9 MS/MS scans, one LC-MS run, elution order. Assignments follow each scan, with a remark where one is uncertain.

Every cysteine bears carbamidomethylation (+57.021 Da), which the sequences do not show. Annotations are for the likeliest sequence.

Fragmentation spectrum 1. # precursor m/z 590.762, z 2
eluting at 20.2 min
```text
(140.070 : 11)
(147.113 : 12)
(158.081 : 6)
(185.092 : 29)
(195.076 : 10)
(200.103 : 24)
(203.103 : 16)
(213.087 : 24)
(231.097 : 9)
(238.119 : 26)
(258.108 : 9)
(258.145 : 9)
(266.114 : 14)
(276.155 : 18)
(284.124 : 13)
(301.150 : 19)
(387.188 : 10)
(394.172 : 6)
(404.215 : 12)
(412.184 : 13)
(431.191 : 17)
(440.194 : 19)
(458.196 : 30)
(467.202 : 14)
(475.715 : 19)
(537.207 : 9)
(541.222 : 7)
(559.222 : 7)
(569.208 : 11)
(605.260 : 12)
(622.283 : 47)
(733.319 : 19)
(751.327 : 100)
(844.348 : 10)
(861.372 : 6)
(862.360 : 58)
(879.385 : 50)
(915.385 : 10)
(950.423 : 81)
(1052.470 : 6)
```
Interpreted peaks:
y1 +K: 147.113
y2 +E: 276.155
y3 +Q: 404.215
y4 +W(diox): 622.283
y5 +E: 751.327
y6 +Q: 879.385
y6^2: 440.194
y7 +A: 950.423
y7^2: 475.715
b2 +ET: 231.097
y2-H2O: 258.145
y3-NH3: 387.188
y4-NH3: 605.260
y5-H2O: 733.319
y6-H2O: 861.372
y6-NH3: 862.360
y6-H2O^2: 431.191
y7-NH3^2: 467.202
b2-H2O: 213.087
b3-H2O: 284.124
b4-H2O: 412.184
b5-H2O: 541.222
a2: 203.103
int AQ: 200.103
int QE: 258.108
int TAQ: 301.150
Matches:
1. ETAQEW(diox)QEK (90%)
Elemental formula: C49H73N13O21
Theoretical neutral mass: 1179.5044 Da
Protein's organism: Dehalococcoides mccartyi

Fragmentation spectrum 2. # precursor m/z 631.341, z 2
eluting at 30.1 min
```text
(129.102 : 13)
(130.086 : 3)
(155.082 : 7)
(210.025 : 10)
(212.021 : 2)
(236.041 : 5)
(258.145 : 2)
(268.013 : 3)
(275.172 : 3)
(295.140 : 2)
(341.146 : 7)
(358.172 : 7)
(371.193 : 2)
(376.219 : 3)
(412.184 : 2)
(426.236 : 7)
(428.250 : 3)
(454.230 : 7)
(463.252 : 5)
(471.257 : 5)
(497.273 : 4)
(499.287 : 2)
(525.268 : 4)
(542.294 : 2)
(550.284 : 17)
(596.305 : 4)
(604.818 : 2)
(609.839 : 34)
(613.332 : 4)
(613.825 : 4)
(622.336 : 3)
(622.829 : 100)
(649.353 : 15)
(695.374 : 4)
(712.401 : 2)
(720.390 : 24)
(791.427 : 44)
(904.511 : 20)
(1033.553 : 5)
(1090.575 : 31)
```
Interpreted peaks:
y2 +QK: 275.172
y3 +T: 376.219
y4 +S: 463.252
y5 +S: 550.284
y6 +V: 649.353
y7 +A: 720.390
y8 +A: 791.427
y9 +I: 904.511
y10 +E: 1033.553
y11 +G: 1090.575
b3 +(carb)-KGE: 358.172
b4 +I: 471.257
b5 +A: 542.294
b6 +A: 613.332
b7 +V: 712.401
y1-H2O: 129.102
y1-NH3: 130.086
y2-NH3: 258.145
b3-NH3: 341.146
b4-NH3: 454.230
b5-NH3: 525.268
b6-NH3: 596.305
b7-NH3: 695.374
p-H2O^2: 622.336
p-NH3^2: 622.829
int GEIA: 371.193
Matches:
1. (carb)-KGEIAAVSSTQK (90%)
Elemental formula: C52H92N16O20
Theoretical neutral mass: 1260.6674 Da
Protein's organism: Dehalococcoides mccartyi

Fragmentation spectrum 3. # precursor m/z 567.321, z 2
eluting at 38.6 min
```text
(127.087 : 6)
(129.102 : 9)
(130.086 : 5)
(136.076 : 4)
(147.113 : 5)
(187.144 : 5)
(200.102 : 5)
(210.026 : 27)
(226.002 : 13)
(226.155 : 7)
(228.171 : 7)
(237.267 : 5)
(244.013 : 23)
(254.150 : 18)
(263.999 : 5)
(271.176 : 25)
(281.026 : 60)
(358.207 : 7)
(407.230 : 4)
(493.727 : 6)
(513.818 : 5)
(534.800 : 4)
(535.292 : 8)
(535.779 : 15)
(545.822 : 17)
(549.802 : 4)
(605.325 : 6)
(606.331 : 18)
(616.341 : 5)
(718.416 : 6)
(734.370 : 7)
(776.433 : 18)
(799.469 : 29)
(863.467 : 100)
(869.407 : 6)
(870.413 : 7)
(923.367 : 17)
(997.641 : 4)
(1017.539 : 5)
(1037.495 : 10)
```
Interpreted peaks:
y1 +K: 147.113
y3 +M(ox)L: 407.230
y4 +Q: 535.292
y5 +A: 606.331
y7 +GL: 776.433
y8 +S: 863.467
b2 +VK(carb): 271.176
b3 +S: 358.207
y1-H2O: 129.102
y1-NH3: 130.086
y8-CH4SO: 799.469
y9-NH3: 1017.539
b2-NH3: 254.150
Matches:
1. VK(carb)SGLAQM(ox)LK (75%)
2. (carb)-VKSGLAQM(ox)LK (15%)
Protein's organism: Dehalococcoides mccartyi

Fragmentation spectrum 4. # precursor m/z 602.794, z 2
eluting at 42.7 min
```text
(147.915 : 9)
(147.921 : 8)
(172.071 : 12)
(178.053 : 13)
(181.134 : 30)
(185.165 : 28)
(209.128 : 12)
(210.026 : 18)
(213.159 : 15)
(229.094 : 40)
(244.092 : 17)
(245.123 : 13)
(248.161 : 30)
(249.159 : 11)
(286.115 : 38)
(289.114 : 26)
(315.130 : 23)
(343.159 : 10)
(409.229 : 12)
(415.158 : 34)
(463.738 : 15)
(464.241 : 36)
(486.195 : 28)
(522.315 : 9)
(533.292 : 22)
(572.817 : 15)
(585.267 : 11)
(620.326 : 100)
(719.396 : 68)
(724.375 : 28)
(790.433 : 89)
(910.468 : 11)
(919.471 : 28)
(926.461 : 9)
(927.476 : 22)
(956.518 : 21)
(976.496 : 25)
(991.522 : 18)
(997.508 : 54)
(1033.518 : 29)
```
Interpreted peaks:
y2 +TK: 248.161
y5 +GDL: 533.292
y6 +S: 620.326
y7 +V: 719.396
y8 +A: 790.433
y9 +E: 919.471
y10 +G: 976.496
y11 +G: 1033.518
b2 +(carb)-GA: 172.071
b3 +G: 229.094
b4 +G: 286.115
b5 +E: 415.158
b6 +A: 486.195
b7 +V: 585.267
int GGE: 244.092
int AGGE: 315.130
Matches:
1. (carb)-GAGGEAVSGDLTK (90%)
Elemental formula: C48H81N15O21
Theoretical neutral mass: 1203.5731 Da
Protein's organism: Dehalococcoides mccartyi

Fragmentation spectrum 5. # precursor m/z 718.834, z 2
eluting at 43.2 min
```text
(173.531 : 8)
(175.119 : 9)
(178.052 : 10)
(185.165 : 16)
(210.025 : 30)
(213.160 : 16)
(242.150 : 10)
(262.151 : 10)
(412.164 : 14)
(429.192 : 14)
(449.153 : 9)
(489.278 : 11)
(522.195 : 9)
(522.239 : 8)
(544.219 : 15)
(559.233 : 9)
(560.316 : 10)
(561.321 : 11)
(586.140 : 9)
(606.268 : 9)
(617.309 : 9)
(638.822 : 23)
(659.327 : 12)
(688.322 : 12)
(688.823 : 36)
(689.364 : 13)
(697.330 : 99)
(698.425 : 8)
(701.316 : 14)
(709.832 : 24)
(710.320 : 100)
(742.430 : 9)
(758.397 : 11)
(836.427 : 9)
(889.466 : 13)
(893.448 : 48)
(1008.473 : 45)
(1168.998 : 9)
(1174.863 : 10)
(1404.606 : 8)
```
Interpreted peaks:
y1 +R: 175.119
y2 +S: 262.151
y4 +QV: 489.278
y5 +A: 560.316
y6 +E: 689.364
y7 +F: 836.427
y8 +G: 893.448
y9 +D: 1008.473
y11^2 +PK: 617.309
b3 +(carb)-CPK: 429.192
b4 +D: 544.219
b3-NH3: 412.164
p-H2O^2: 709.832
p-NH3^2: 710.320
Matches:
1. (carb)-CPKDGFEAQVSR (75%)
2. CPK(carb)DGFEAQVSR (10%)
Protein's organism: Dehalococcoides mccartyi

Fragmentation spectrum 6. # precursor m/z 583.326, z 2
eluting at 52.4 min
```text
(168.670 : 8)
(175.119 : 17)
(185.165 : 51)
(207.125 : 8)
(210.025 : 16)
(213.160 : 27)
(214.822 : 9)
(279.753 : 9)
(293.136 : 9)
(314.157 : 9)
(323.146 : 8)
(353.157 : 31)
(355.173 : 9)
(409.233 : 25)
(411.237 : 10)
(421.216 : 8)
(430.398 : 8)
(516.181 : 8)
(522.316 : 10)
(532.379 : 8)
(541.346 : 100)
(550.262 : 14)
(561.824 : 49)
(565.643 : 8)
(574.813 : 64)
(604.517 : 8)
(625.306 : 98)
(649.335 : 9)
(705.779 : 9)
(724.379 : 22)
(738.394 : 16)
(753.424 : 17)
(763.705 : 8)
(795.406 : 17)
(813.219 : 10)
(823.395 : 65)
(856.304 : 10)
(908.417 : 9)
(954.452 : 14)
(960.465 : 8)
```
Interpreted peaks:
y1 +R: 175.119
y5: 541.346
y7 +PD: 753.424
b3 +(carb)-GGR: 314.157
b6 +VPD: 625.306
b7 +L: 738.394
y4-NH3: 411.237
p-NH3^2: 574.813
Matches:
1. (carb)-GGRVPDLPGVR (65%)

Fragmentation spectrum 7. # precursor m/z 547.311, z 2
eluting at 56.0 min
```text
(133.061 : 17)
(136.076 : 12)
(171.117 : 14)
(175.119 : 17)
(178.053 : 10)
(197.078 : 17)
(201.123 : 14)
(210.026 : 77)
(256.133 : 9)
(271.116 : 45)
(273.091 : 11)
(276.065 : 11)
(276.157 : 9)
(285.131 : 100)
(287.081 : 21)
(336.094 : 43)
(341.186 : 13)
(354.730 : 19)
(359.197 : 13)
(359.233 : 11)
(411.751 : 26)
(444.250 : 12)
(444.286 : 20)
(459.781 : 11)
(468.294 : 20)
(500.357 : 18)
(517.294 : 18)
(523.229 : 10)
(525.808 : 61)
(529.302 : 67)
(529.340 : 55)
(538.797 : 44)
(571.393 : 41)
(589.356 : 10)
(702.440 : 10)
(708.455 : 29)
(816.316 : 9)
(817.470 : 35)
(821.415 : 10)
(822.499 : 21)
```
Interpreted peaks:
y1 +R: 175.119
y4 +LLV: 500.357
y5 +A: 571.393
y6 +H: 708.455
y6^2: 354.730
y7 +N: 822.499
y7^2: 411.751
y8^2 +I: 468.294
b4: 523.229
y8-NH3^2: 459.781
p-NH3^2: 538.797
Matches:
1. (carb)-DINHALLVR (70%)

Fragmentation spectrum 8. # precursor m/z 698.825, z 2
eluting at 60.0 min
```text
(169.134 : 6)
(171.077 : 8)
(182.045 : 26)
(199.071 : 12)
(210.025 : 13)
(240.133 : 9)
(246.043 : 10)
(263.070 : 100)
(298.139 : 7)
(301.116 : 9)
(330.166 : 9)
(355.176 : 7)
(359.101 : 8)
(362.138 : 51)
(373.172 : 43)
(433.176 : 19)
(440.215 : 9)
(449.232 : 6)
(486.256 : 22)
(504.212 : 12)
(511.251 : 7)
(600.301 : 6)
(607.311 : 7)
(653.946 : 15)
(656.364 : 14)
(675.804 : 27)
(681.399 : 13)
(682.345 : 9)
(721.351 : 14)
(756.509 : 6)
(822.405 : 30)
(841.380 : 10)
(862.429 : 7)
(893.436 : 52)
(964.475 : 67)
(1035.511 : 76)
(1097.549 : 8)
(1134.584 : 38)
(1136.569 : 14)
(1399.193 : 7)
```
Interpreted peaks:
y4: 607.311
y5 +N: 721.351
y6 +T: 822.405
y7 +A: 893.436
y8 +A: 964.475
y9 +A: 1035.511
y10 +V: 1134.584
b2 +DM(ox): 263.070
b3 +V: 362.138
b4 +A: 433.176
b5 +A: 504.212
b2-CH4SO: 199.071
b3-CH4SO: 298.139
b5-CH4SO: 440.215
b6-CH4SO: 511.251
Matches:
1. DM(ox)VAAATNW(diox)LEK (85%)
Elemental formula: C59H93N15O22S
Theoretical neutral mass: 1395.6340 Da
Protein's organism: Dehalococcoides mccartyi

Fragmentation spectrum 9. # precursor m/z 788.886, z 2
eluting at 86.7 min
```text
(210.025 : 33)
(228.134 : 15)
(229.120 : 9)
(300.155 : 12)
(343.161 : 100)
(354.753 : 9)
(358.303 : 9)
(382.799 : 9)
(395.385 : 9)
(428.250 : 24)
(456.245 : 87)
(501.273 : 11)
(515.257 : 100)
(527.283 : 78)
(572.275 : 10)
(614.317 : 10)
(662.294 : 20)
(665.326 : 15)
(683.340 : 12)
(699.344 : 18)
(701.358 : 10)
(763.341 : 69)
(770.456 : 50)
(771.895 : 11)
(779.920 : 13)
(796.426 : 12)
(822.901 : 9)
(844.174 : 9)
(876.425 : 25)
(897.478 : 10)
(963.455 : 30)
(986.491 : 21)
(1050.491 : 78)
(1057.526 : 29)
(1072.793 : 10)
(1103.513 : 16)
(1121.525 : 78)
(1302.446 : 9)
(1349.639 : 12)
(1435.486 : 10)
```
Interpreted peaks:
y4: 515.257
y5 +M(ox): 662.294
y6 +T: 763.341
y7 +I: 876.425
y8 +S: 963.455
y9 +S: 1050.491
y10 +A: 1121.525
y12 +DI: 1349.639
b2 +(carb)-AI: 228.134
b3 +D: 343.161
b4 +I: 456.245
b5 +A: 527.283
b6 +S: 614.317
y6-CH4SO: 699.344
y9-CH4SO: 986.491
y10-CH4SO: 1057.526
y10-H2O: 1103.513
b7-H2O: 683.340
b8-H2O: 796.426
a4: 428.250
int ID: 229.120
int DIA: 300.155
Matches:
1. (carb)-AIDIASSITM(ox)PQDR (90%)
Elemental formula: C64H109N19O25S
Theoretical neutral mass: 1575.7563 Da

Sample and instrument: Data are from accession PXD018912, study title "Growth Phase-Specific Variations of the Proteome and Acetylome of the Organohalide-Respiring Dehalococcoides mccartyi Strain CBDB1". The sample comes from Dehalococcoides mccartyi CBDB1. Digested with trypsin.